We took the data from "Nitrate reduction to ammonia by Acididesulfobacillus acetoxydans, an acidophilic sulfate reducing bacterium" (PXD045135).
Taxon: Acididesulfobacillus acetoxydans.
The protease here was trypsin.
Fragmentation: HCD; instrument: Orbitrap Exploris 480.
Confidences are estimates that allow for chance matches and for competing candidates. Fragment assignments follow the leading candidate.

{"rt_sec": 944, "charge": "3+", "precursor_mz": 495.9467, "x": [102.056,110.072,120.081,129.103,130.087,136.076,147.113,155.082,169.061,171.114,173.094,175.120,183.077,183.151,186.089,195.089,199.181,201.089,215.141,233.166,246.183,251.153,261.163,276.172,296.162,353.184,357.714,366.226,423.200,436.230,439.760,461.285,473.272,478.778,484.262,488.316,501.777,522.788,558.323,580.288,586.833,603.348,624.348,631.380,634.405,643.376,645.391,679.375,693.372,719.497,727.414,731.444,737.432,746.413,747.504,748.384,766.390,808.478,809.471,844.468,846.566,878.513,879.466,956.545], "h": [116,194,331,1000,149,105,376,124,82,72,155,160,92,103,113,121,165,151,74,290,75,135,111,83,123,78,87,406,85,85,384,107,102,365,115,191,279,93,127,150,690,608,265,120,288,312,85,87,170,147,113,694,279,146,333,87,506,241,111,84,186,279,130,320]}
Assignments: y1-H2O (129.103); y11++ (586.833); y1 (147.113); y12++ (643.376); y6 (737.432); y9++ (501.777); y5 (624.348); y7 (808.478); imm. H (110.072); a2 (173.094); b2 (201.089); y1-NH3 (130.087); y10++ (558.323); b3-H2O (296.162); a1 (102.056); y4 (461.285); imm. Y (136.076); y8++ (473.272); b2-H2O (183.077); b9-H2O (844.468); b4-H2O (353.184)
Proposed sequence: EALGLGHAIYSARK, 0.99
Mods: none; Theoretical neutral mass: 1484.8100 Da; Error: +5.6 ppm; Matched intensity: 37%; Bonds covered: 10 of 13; From protein: UTP--glucose-1-phosphate uridylyltransferase (DEACI_0267, A0A8S0WVJ6); Residues: 106-119; Taxon: Acididesulfobacillus acetoxydans; Residues whose order the peaks leave open: E1-A2, S11-R13